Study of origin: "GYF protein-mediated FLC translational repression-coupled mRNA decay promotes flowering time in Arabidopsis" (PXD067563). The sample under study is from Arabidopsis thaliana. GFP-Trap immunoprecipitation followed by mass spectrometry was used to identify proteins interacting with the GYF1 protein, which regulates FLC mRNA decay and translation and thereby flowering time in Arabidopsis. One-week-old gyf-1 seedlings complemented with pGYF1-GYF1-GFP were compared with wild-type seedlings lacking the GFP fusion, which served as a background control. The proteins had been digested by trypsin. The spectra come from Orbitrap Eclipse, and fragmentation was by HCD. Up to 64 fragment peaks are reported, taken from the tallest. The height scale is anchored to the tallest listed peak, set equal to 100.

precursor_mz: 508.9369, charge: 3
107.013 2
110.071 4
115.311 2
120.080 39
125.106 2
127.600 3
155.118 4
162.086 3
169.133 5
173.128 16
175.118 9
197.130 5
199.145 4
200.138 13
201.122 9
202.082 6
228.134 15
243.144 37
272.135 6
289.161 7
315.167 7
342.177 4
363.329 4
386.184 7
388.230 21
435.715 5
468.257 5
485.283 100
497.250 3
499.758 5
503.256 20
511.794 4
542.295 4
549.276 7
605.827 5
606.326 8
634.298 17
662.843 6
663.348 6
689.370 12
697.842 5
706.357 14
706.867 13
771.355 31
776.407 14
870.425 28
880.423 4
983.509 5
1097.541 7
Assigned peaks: 175.118 y1 +R | 503.256 y5 | 634.298 y6 +M | 771.355 y7 +H | 386.184 y7^2 | 870.425 y8 +V | 435.715 y8^2 | 983.509 y9 +I | 1097.541 y10 +N | 549.276 y10^2 | 605.827 y11^2 +L | 662.843 y12^2 +N | 706.357 y13^2 +S | 201.122 b2 +LS | 315.167 b3 +N | 542.295 b5 +LN | 342.177 y3-NH3 | 697.842 y13-NH3^2 | 173.128 a2 | 110.071 immonium H | 663.348 y12^2 M+1
Candidate: LSNLNIVHMGSSPR, very strong
PTMs: none | Elemental formula: C64H109N21O20S | Theoretical neutral mass: 1523.7878 Da | Error: +0.7 ppm | Bonds covered: 10 of 13 | Observed mass: 1523.789 Da | Residues the ladder does not order: G10-P13